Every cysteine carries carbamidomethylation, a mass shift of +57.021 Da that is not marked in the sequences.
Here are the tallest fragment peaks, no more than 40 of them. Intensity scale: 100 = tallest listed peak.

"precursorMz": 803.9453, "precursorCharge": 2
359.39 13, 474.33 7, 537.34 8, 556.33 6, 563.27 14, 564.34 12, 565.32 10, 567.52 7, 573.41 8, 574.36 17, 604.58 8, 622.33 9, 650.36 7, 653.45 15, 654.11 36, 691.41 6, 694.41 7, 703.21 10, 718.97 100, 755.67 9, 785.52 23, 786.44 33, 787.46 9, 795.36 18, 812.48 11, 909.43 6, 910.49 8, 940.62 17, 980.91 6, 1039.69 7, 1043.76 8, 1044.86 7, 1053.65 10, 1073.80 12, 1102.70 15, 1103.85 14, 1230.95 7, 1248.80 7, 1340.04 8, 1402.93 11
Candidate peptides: {"QLAQLLQGPLADPSR": "90%"}
Bonds covered: 6 of 14 | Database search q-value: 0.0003 | Source protein: Adventurous gliding motility protein AgmK (agmK, Q1D2V1) | Location: 289-303 | Protein's organism: Myxococcus xanthus | Order not fixed by the main ion series: Q1-L5, P9-A11, P13-R15
Labelled peaks: y3 (359.39), y4 (474.33), y7 (755.67), y8 (812.48), y9 (940.62), y10 (1053.65), b12 (1248.80), b5-NH3 (537.34), b6-NH3 (650.36), b12-H2O (1230.95)

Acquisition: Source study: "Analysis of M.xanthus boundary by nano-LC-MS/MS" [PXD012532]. Biological source: Myxococcus xanthus DK 1622. Conditions of this sample: strain: DK1622; material: colony cells from interaction zone; medium: CTT agar (1.5%); pairing: wild type with wild type (non-boundary); genotype: wild type. Digested with trypsin. The instrument in this experiment was LTQ Orbitrap Velos; ions were fragmented by CID. Fragment masses are of low resolution, good to about 0.5 m/z.